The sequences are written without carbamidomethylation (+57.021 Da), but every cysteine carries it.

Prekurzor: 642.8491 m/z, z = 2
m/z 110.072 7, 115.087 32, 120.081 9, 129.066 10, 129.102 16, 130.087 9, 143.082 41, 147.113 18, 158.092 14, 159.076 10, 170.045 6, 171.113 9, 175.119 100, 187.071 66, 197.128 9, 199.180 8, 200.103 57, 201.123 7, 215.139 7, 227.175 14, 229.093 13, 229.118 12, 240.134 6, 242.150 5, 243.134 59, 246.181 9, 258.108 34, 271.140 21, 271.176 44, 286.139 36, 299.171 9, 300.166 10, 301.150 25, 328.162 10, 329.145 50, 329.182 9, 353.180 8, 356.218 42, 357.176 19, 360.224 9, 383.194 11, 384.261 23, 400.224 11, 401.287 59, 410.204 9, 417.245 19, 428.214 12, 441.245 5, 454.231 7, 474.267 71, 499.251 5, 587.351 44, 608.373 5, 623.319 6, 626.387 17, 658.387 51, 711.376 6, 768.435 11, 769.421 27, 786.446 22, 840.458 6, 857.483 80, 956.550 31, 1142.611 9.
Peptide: AAGEVAQAIGGNVK
P(correct): 99%
Other possibilities: none close
Mods: none; Calculated monoisotopic mass: 1283.6834 Da; Precursor mass error: +0.2 ppm; Explained intensity: 64%; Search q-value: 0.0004; Residues the ladder does not order: none
Ion assignments:
147.113	y1
246.181	y2
360.224	y3
417.245	y4
474.267	y5
587.351	y6
658.387	y7
786.446	y8
857.483	y9
956.550	y10
1142.611	y12
143.082	b2
200.103	b3
329.145	b4
428.214	b5
499.251	b6
129.102	y1-H2O
130.087	y1-NH3
769.421	y8-NH3
840.458	y9-NH3
410.204	b5-H2O
115.087	a2
301.150	a4
129.066	AG internal
159.076	GE-CO internal
171.113	VA internal
187.071	GE internal
201.123	EV-CO internal
229.093	GGN internal
229.118	EV internal
242.150	AIG internal
258.108	AGE internal
271.140	AQA internal
286.139	GEV internal
299.171	VAQ internal
328.162	GGNV internal
357.176	AGEV internal

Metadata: Organisms in this study: Spodoptera frugiperda and Trichoplusia ni. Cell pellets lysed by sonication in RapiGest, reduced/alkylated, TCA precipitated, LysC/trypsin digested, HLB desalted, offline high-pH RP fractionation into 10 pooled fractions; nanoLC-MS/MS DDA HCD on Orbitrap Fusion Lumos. Protease used: trypsin. Charge deconvolution was applied to those fragments whose charge was readable.